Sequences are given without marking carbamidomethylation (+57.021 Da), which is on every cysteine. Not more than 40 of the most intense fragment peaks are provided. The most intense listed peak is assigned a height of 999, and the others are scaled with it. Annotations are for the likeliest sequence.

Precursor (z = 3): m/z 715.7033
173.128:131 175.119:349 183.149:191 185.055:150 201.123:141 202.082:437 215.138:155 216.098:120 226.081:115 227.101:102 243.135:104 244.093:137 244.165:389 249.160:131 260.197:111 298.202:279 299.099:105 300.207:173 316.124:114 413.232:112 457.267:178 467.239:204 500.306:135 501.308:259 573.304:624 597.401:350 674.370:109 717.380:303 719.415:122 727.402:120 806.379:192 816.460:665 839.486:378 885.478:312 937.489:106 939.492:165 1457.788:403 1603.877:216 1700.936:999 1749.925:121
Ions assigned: y2 +PK (244.17); y6 (719.42); y7 +P (816.46); y14 (1603.88); y15 +P (1700.94); b2 +SN (202.08); b3 +N (316.12); b2-NH3 (185.06); b3-NH3 (299.10); int PPYSK (573.30)
Interpretation: SNNEPPLSTFNKPPYSKPK
Confidence: highly likely, 90%
Competing matches: none
PTMs: none; Calculated monoisotopic mass: 2144.0902 Da; Precursor mass error: -1.0 ppm; Bonds covered: 7 of 18; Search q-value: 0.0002; Organism: Schistosoma mansoni

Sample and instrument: Material from Schistosoma mansoni was analysed. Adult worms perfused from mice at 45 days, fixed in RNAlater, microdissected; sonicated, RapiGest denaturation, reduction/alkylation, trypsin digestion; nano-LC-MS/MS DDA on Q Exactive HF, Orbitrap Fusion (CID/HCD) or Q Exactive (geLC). Sample details: material: male posterior third (back end); time: adult, 45 days after mouse infection; sex: male. Digest: trypsin.